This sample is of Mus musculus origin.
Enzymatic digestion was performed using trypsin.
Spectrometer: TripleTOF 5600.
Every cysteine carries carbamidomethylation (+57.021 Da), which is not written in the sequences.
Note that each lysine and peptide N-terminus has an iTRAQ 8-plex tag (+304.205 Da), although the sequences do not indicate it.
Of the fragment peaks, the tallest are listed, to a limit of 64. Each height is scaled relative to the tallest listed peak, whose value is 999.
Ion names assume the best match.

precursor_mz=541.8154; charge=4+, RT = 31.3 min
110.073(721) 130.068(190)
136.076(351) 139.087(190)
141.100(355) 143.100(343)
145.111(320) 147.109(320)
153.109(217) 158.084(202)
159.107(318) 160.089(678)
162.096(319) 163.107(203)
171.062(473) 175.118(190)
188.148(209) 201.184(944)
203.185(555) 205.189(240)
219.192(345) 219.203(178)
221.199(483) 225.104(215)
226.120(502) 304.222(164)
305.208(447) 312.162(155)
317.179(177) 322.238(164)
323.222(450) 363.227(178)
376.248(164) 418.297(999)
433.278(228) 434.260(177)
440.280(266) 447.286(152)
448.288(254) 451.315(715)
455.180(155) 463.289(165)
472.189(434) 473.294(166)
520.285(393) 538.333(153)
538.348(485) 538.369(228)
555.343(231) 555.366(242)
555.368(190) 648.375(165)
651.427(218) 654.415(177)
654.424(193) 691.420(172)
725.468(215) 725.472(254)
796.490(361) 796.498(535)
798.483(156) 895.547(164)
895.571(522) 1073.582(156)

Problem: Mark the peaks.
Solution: y1 +K at 451.32, y2 +S at 538.35, y3 +I at 651.43, b1 +I at 418.30, b2 +H at 555.37, b3 +V at 654.42, b4 +A at 725.47, b5 +A at 796.50, b6 +V at 895.57, b6^2+ at 448.29, PQMD internal at 472.19, immonium H at 110.07

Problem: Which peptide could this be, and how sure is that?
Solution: IHVAAVPQMDFISK
Reliability: secure, 99%